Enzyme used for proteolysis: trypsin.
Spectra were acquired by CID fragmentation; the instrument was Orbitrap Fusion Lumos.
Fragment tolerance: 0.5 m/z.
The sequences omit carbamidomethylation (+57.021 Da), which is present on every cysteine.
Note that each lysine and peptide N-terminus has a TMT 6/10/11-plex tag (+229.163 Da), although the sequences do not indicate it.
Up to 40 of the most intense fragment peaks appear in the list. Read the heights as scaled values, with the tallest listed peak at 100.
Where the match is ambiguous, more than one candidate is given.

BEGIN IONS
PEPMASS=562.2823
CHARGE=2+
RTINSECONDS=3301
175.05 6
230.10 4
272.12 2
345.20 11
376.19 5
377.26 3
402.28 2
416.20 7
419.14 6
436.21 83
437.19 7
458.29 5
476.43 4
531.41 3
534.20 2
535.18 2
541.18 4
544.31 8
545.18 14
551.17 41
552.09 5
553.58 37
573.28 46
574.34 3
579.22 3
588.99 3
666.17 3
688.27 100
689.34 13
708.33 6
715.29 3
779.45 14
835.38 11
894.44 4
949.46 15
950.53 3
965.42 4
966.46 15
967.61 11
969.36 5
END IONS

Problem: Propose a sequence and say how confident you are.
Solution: DLDDFNR
Match confidence: 0.99

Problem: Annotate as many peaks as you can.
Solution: 688.27 (b4+); 436.21 (y3+); 573.28 (b3+); 551.17 (y4+); 553.58 (precursor-H2O++); 949.46 (b6+); 779.45 (y6+); 545.18 (a3+); 689.34 (b4+ iso1); 345.20 (b1+); 835.38 (b5+); 437.19 (y3+ iso1); 419.14 (y3-NH3+); 175.05 (y1+); 458.29 (b2+); 552.09 (y4+ iso1); 950.53 (b6+ iso1); 666.17 (y5+); 574.34 (b3+ iso1); 534.20 (y4-NH3+); 272.12 (y2-NH3+)

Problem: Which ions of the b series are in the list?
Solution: b1, b2, b3, b4, b5 and b6.

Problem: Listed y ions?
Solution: y1, y3, y4, y5 and y6.

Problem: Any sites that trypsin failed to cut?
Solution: No missed sites.

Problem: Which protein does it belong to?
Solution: Polyunsaturated fatty acid lipoxygenase ALOX15 (ALOX15, P16050), residues 199 to 205.